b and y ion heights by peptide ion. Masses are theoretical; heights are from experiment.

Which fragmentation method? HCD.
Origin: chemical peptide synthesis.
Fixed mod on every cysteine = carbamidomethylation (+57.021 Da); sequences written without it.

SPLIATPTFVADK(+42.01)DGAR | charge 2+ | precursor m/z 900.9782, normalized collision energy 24
> m/z:1218.61 intensity:100 ann:y11+
> m/z:1390.70 intensity:43 ann:y13+
> m/z:1319.66 intensity:40 ann:y12+
> m/z:298.18 intensity:30 ann:b3+
> m/z:583.34 intensity:28 ann:b6+
> m/z:411.26 intensity:27 ann:b4+
> m/z:482.30 intensity:21 ann:b5+
> m/z:774.37 intensity:8 ann:y7+
> m/z:1503.78 intensity:8 ann:y14+
> m/z:873.44 intensity:7 ann:y8+
> m/z:609.81 intensity:6 ann:y11++
> m/z:660.33 intensity:6 ann:y12++
> m/z:303.18 intensity:3 ann:y3+
> m/z:185.09 intensity:2 ann:b2+
> m/z:588.31 intensity:2 ann:y5+
> m/z:1121.56 intensity:2 ann:y10+

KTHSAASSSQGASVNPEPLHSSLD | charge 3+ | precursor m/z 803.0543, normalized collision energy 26
> m/z:994.48 intensity:100 ann:y9+
> m/z:707.34 intensity:74 ann:b15++
> m/z:600.78 intensity:59 ann:b13++
> m/z:557.27 intensity:52 ann:b12++
> m/z:1108.53 intensity:46 ann:y10+
> m/z:497.75 intensity:37 ann:y9++
> m/z:768.39 intensity:37 ann:y7+
> m/z:521.75 intensity:25 ann:b11++
> m/z:650.32 intensity:23 ann:b14++
> m/z:554.77 intensity:22 ann:y10++
> m/z:558.25 intensity:11 ann:y5+
> m/z:1113.53 intensity:11 ann:b12+
> m/z:493.24 intensity:10 ann:b10++
> m/z:770.38 intensity:8 ann:b8+
> m/z:820.39 intensity:8 ann:b17++
> m/z:985.47 intensity:8 ann:b10+
> m/z:1200.56 intensity:7 ann:b13+
> m/z:1207.60 intensity:7 ann:y11+
> m/z:1294.63 intensity:7 ann:y12+
> m/z:1299.63 intensity:7 ann:b14+
> m/z:596.32 intensity:6 ann:b6+
> m/z:897.43 intensity:6 ann:y8+
> m/z:683.35 intensity:5 ann:b7+
> m/z:857.41 intensity:5 ann:b9+
> m/z:1413.67 intensity:5 ann:b15+
> m/z:247.13 intensity:4 ann:y2+
> m/z:1042.49 intensity:4 ann:b11+
> m/z:134.04 intensity:3 ann:y1+
> m/z:230.15 intensity:3 ann:b2+
> m/z:367.21 intensity:3 ann:b3+
> m/z:525.28 intensity:3 ann:b5+
> m/z:755.87 intensity:3 ann:b16++
> m/z:1422.69 intensity:3 ann:y14+

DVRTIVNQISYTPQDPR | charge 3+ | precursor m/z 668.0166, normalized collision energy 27
> m/z:963.45 intensity:100 ann:y8+
> m/z:272.17 intensity:87 ann:y2+
> m/z:612.31 intensity:67 ann:y5+
> m/z:926.51 intensity:67 ann:b8+
> m/z:463.76 intensity:48 ann:b8++
> m/z:684.40 intensity:31 ann:b6+
> m/z:713.36 intensity:31 ann:y6+
> m/z:876.42 intensity:31 ann:y7+
> m/z:399.73 intensity:20 ann:b7++
> m/z:798.45 intensity:20 ann:b7+
> m/z:585.34 intensity:18 ann:b5+
> m/z:175.12 intensity:16 ann:y1+
> m/z:306.66 intensity:13 ann:y5++
> m/z:563.81 intensity:13 ann:b10++
> m/z:1039.59 intensity:13 ann:b9+
> m/z:520.30 intensity:11 ann:b9++
> m/z:865.94 intensity:11 ann:b15++
> m/z:1076.54 intensity:11 ann:y9+
> m/z:645.35 intensity:10 ann:b11++
> m/z:1126.62 intensity:8 ann:b10+
> m/z:357.18 intensity:7 ann:y6++
> m/z:695.87 intensity:7 ann:b12++
> m/z:215.10 intensity:5 ann:b2+
> m/z:472.25 intensity:5 ann:b4+
> m/z:371.20 intensity:3 ann:b3+

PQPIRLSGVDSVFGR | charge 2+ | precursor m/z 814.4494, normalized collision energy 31
> m/z:565.31 intensity:100 ann:y5+
> m/z:1063.59 intensity:75 ann:b10+
> m/z:226.12 intensity:50 ann:b2+
> m/z:701.89 intensity:25 ann:y13++

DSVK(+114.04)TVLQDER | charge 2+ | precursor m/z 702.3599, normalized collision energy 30
> m/z:860.45 intensity:100 ann:y7+
> m/z:660.33 intensity:41 ann:y5+
> m/z:759.40 intensity:38 ann:y6+
> m/z:551.80 intensity:34 ann:y8++
> m/z:304.16 intensity:32 ann:y2+
> m/z:1102.59 intensity:31 ann:y8+
> m/z:547.25 intensity:23 ann:y4+
> m/z:601.33 intensity:18 ann:y9++
> m/z:419.19 intensity:12 ann:y3+
> m/z:544.27 intensity:11 ann:b4+
> m/z:175.12 intensity:7 ann:y1+
> m/z:203.07 intensity:6 ann:b2+
> m/z:644.85 intensity:3 ann:y10++
> m/z:744.39 intensity:3 ann:b6+
> m/z:857.47 intensity:3 ann:b7+
> m/z:302.13 intensity:2 ann:b3+
> m/z:429.24 intensity:2 ann:b7++
> m/z:1201.65 intensity:2 ann:y9+
> m/z:985.53 intensity:1 ann:b8+
> m/z:1100.56 intensity:1 ann:b9+

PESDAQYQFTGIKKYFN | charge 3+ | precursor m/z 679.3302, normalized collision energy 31
> m/z:227.10 intensity:100 ann:b2+
> m/z:133.06 intensity:69 ann:y1+
> m/z:704.87 intensity:41 ann:y11++
> m/z:869.49 intensity:41 ann:y7+
> m/z:970.54 intensity:38 ann:y8+
> m/z:1117.60 intensity:30 ann:y9+
> m/z:699.38 intensity:28 ann:y5+
> m/z:280.13 intensity:26 ann:y2+
> m/z:623.33 intensity:26 ann:y10++
> m/z:571.29 intensity:25 ann:y4+
> m/z:314.13 intensity:24 ann:b3+
> m/z:500.20 intensity:22 ann:b5+
> m/z:791.32 intensity:22 ann:b7+
> m/z:429.16 intensity:20 ann:b4+
> m/z:559.31 intensity:18 ann:y9++
> m/z:485.77 intensity:17 ann:y8++
> m/z:435.25 intensity:10 ann:y7++
> m/z:812.47 intensity:9 ann:y6+
> m/z:443.19 intensity:7 ann:y3+
> m/z:628.26 intensity:7 ann:b6+
> m/z:1245.66 intensity:6 ann:y10+
> m/z:350.19 intensity:3 ann:y5++

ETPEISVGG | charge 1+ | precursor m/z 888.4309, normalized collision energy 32
> m/z:457.19 intensity:100 ann:b4+
> m/z:658.34 intensity:69 ann:y7+
> m/z:328.15 intensity:44 ann:b3+
> m/z:570.28 intensity:42 ann:b5+
> m/z:231.10 intensity:26 ann:b2+
> m/z:232.13 intensity:26 ann:y3+
> m/z:657.31 intensity:24 ann:b6+
> m/z:432.25 intensity:21 ann:y5+
> m/z:319.16 intensity:10 ann:y4+
> m/z:756.38 intensity:8 ann:b7+
> m/z:813.40 intensity:3 ann:b8+
> m/z:133.06 intensity:2 ann:y2+

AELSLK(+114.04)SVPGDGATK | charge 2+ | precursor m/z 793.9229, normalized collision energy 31
> m/z:645.32 intensity:100 ann:y7+
> m/z:831.42 intensity:47 ann:y9+
> m/z:1073.56 intensity:26 ann:y10+
> m/z:201.09 intensity:17 ann:b2+
> m/z:744.39 intensity:14 ann:y8+
> m/z:537.28 intensity:10 ann:y10++
> m/z:376.22 intensity:9 ann:y4+
> m/z:401.20 intensity:9 ann:b4+
> m/z:756.43 intensity:9 ann:b6+
> m/z:593.82 intensity:8 ann:y11++
> m/z:1273.67 intensity:8 ann:y12+
> m/z:314.17 intensity:7 ann:b3+
> m/z:1186.64 intensity:7 ann:y11+
> m/z:248.16 intensity:6 ann:y2+
> m/z:637.34 intensity:6 ann:y12++
> m/z:693.88 intensity:6 ann:y13++
> m/z:514.29 intensity:4 ann:b5+
> m/z:548.27 intensity:4 ann:y6+
> m/z:942.53 intensity:4 ann:b8+
> m/z:147.11 intensity:3 ann:y1+
> m/z:758.40 intensity:2 ann:y14++
> m/z:843.46 intensity:2 ann:b7+

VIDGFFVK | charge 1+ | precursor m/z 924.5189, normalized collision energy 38
> m/z:147.11 intensity:100 ann:y1+
> m/z:393.25 intensity:79 ann:y3+
> m/z:213.16 intensity:72 ann:b2+
> m/z:246.18 intensity:72 ann:y2+
> m/z:385.21 intensity:57 ann:b4+
> m/z:328.19 intensity:35 ann:b3+
> m/z:597.34 intensity:29 ann:y5+
> m/z:532.28 intensity:19 ann:b5+
> m/z:712.37 intensity:16 ann:y6+
> m/z:540.32 intensity:14 ann:y4+
> m/z:825.45 intensity:7 ann:y7+
> m/z:679.34 intensity:3 ann:b6+

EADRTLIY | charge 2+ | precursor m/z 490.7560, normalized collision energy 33
> m/z:686.35 intensity:100 ann:b6+
> m/z:182.08 intensity:90 ann:y1+
> m/z:799.43 intensity:48 ann:b7+
> m/z:573.26 intensity:21 ann:b5+
> m/z:295.17 intensity:14 ann:y2+
> m/z:780.43 intensity:13 ann:y6+
> m/z:472.22 intensity:7 ann:b4+
> m/z:851.46 intensity:5 ann:y7+
> m/z:665.40 intensity:3 ann:y5+

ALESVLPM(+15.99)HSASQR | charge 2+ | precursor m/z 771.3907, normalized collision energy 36
> m/z:929.43 intensity:100 ann:y8+
> m/z:185.13 intensity:68 ann:b2+
> m/z:175.12 intensity:49 ann:y1+
> m/z:465.22 intensity:41 ann:y8++
> m/z:685.34 intensity:35 ann:y6+
> m/z:401.20 intensity:27 ann:b4+
> m/z:548.28 intensity:27 ann:y5+
> m/z:1042.51 intensity:27 ann:y9+
> m/z:314.17 intensity:22 ann:b3+
> m/z:857.44 intensity:16 ann:b8+
> m/z:500.27 intensity:11 ann:b5+
> m/z:521.76 intensity:11 ann:y9++
> m/z:416.69 intensity:8 ann:y7++
> m/z:461.25 intensity:8 ann:y4+
> m/z:832.37 intensity:8 ann:y7+
> m/z:390.21 intensity:5 ann:y3+
> m/z:1228.61 intensity:3 ann:y11+

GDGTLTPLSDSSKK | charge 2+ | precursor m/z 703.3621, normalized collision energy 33
> m/z:861.47 intensity:100 ann:y8+
> m/z:962.52 intensity:38 ann:y9+
> m/z:1075.60 intensity:13 ann:y10+
> m/z:651.33 intensity:11 ann:y6+
> m/z:331.12 intensity:9 ann:b4+
> m/z:449.27 intensity:9 ann:y4+
> m/z:431.24 intensity:6 ann:y8++
> m/z:764.41 intensity:5 ann:y7+
> m/z:444.21 intensity:4 ann:b5+
> m/z:481.76 intensity:4 ann:y9++
> m/z:545.26 intensity:4 ann:b6+
> m/z:147.11 intensity:3 ann:y1+
> m/z:173.06 intensity:3 ann:b2+
> m/z:230.08 intensity:3 ann:b3+
> m/z:362.24 intensity:3 ann:y3+
> m/z:564.30 intensity:3 ann:y5+
> m/z:617.34 intensity:2 ann:y12++
> m/z:275.21 intensity:1 ann:y2+

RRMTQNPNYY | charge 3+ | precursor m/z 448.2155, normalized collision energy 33
> m/z:499.75 intensity:100 ann:b8++
> m/z:394.20 intensity:83 ann:b6++
> m/z:182.08 intensity:28 ann:y1+
> m/z:442.73 intensity:9 ann:b7++
> m/z:337.18 intensity:8 ann:b5++
> m/z:581.28 intensity:8 ann:b9++
> m/z:345.14 intensity:5 ann:y2+
> m/z:787.40 intensity:3 ann:b6+
> m/z:998.49 intensity:3 ann:b8+
> m/z:273.15 intensity:1 ann:b4++

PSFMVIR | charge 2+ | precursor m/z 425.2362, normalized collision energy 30
> m/z:752.41 intensity:100 ann:y6+
> m/z:665.38 intensity:57 ann:y5+
> m/z:518.31 intensity:31 ann:y4+
> m/z:185.09 intensity:20 ann:b2+
> m/z:175.12 intensity:13 ann:y1+
> m/z:387.27 intensity:12 ann:y3+
> m/z:288.20 intensity:4 ann:y2+
> m/z:332.16 intensity:4 ann:b3+